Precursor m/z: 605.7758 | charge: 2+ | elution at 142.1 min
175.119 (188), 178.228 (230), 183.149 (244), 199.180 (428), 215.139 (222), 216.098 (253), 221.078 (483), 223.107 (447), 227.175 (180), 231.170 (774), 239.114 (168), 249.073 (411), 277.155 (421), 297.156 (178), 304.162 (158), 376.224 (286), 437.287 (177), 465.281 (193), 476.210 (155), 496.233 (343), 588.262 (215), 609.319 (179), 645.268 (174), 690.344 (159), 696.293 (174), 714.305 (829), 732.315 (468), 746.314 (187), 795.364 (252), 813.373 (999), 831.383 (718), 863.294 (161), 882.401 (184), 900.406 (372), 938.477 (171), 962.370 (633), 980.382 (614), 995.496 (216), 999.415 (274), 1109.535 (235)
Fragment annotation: [(216.098, "int(GAS)"), (221.078, "int(VC[Methylthio]-CO)"), (231.170, "y2"), (249.073, "int(VC[Methylthio])"), (297.156, "b4-H2O"), (588.262, "b7"), (714.305, "b9-H2O"), (732.315, "b9"), (813.373, "b10-H2O"), (831.383, "b10"), (962.370, "b11-H2O"), (980.382, "b11")]
Potential peptides:
  VGASASDGSVC[Methylthio]VL, 0.85
Modifications: methylthio (MMTS) blocking on C11
Chemical formula: C48H83N13O19S2
Precursor error: +0.1 ppm
Intensity explained: 50%
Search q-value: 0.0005
Observed mass: 1209.537 Da
Termini: one end was not made by the enzyme
Order not shown by the fragments: V1-D7, G8-S9, V12-L13

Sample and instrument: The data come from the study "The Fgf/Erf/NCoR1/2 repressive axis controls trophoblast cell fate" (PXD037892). Sampled organism(s): Mus musculus. Recorded for this sample: strain: TSGFP trophoblast stem cell line; material: trophoblast stem cells; genotype: Tbl1x-3xFlag overexpression; treatment: PD0325901; dose: 3 µM; extract: anti-FLAG co-immunoprecipitation of nuclear extract, on-bead digest; method: Orbitrap Fusion Lumos. Protein digestion was performed with trypsin. The technique used to fragment the peptides was HCD.